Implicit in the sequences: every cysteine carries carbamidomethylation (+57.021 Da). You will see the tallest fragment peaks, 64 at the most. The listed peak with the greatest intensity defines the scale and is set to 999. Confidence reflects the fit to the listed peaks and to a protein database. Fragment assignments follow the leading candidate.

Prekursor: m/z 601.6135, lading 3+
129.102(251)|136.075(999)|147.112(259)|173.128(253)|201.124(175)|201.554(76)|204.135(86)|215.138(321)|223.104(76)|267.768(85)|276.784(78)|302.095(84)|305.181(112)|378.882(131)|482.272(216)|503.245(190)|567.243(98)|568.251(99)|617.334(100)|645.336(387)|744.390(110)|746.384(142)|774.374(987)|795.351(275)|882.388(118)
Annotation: 147.11 = y1+; 204.14 = y2+; 305.18 = y3+; 567.24 = y5+; 795.35 = y7+; 882.39 = y8+; 482.27 = b4+; 645.34 = b5+; 774.37 = b6+; 129.10 = y1-H2O+; 503.25 = y5-CH4SO+; 746.38 = a6+; 136.08 = imm(Y)
Call: RPEVYEFSDIDM(ox)TGK
Match confidence: very high
Other contenders: none close
Modifications: oxidation on M12; Formula: C78H119N19O28S; Mass error: -0.3 ppm; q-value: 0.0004; Observed mass: 1801.819 Da; Order not fixed by the main ion series: R1-V4, D9-I10, D11-M12

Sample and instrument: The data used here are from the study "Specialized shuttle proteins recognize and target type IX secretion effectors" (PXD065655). Taxonomy: Flavobacterium johnsoniae. Experimental condition: strain: CJ1827 (streptomycin-resistant derivative of ATCC 17061); material: cell lysate; medium: Casitone Yeast Extract (CYE); extract: anti-GFP co-immunoprecipitation after DSSO cross-linking. Digestion of the proteins employed trypsin. Instrument used: Q Exactive Plus. Note that fragments of known charge are reported as if singly charged.